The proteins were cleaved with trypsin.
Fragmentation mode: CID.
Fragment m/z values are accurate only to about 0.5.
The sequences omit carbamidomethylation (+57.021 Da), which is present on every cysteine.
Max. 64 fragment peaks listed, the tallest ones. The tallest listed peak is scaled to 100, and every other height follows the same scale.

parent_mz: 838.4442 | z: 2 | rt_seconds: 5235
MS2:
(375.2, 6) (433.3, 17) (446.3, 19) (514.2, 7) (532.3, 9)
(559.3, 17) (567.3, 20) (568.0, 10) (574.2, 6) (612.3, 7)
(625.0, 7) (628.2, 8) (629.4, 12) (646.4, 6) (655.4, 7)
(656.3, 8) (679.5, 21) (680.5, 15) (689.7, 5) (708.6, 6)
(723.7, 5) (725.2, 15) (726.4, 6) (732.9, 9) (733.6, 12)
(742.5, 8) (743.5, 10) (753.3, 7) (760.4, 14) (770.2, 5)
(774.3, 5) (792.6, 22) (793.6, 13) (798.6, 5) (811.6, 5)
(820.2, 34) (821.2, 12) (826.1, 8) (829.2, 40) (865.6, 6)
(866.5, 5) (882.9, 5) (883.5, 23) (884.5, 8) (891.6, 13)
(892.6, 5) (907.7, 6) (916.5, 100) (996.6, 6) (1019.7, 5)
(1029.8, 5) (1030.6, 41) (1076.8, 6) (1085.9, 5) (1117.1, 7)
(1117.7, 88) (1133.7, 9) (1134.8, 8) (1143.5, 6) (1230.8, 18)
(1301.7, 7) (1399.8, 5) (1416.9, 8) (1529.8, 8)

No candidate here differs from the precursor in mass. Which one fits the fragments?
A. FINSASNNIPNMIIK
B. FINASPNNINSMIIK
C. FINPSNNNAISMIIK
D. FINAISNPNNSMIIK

Option: D; peptide: FINAISNPNNSMIIK. Matched ions (b and y): 6 for A, 9 for B, 8 for C and 14 for D.

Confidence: high
Labelled peaks: [(375.2, "b3"), (446.3, "b4"), (559.3, "b5 or y10++"), (629.4, "b6-NH3"), (646.4, "b6"), (708.6, "y13++"), (742.5, "b7-H2O"), (743.5, "b7-NH3"), (760.4, "b7"), (829.2, "prec-H2O++"), (916.5, "y8"), (1030.6, "y9"), (1117.7, "y10"), (1230.8, "y11"), (1301.7, "y12"), (1399.8, "b13-NH3"), (1529.8, "b14")]